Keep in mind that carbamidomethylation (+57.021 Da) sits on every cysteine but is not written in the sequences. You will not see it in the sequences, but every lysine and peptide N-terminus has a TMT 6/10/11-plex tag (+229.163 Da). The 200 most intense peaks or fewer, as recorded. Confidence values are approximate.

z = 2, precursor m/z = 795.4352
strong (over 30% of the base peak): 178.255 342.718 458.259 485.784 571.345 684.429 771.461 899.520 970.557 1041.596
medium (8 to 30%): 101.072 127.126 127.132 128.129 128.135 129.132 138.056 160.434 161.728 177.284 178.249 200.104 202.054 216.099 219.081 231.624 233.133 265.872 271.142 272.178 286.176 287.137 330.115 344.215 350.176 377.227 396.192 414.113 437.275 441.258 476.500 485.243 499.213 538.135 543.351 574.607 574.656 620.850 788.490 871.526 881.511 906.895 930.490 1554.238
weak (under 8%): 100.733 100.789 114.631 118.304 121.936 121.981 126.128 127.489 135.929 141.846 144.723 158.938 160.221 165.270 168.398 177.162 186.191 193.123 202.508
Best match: NNILSQAAQAM[Oxidation]LA, very high, 99%
Mods: oxidation on M11 | Chemical formula: C64[13C]4H117N18[15N]O22S | Theoretical neutral mass: 1588.8446 Da | Backbone bonds with an ion: 9 of 12 | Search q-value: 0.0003 | From protein: Flagellin (Dhaf_4189, B8FTV4) | Protein's organism: Desulfitobacterium hafniense | Measured neutral mass: 1588.856 Da | Peptide ends: one end was not made by the enzyme | Residues whose order the peaks leave open: Q9-A10, M11-A13
Interpreted peaks: [(101.072, "Imm-Q"), (126.128, "tag reporter"), (127.126, "tag reporter"), (127.132, "tag reporter"), (128.129, "tag reporter"), (128.135, "tag reporter"), (129.132, "tag reporter"), (200.104, "internal-QA"), (216.099, "internal-SQ"), (219.081, "internal-AM[Oxidation]"), (271.142, "internal-QAA"), (286.176, "y(3)-CH4SO"), (287.137, "internal-SQA"), (344.215, "b(1)"), (350.176, "y(3)"), (458.259, "b(2)"), (543.351, "a(3)"), (571.345, "b(3)"), (684.429, "b(4)"), (771.461, "b(5)"), (871.526, "a(6)"), (881.511, "b(6)-H2O"), (899.520, "b(6)"), (970.557, "b(7)"), (1041.596, "b(8)")]

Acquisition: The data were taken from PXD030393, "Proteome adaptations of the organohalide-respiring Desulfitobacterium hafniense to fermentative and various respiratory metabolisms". Species of origin: Desulfitobacterium hafniense DCB-2. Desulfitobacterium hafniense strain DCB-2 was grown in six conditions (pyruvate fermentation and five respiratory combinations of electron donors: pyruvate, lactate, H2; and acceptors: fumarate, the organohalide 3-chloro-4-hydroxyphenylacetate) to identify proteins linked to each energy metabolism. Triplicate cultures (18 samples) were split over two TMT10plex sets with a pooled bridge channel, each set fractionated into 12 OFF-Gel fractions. The sample: strain: DCB-2; material: cells; extract: OFF-Gel peptide fraction; fraction: 08. Digested with trypsin. Instrument: Orbitrap Fusion Lumos (fragmentation by HCD).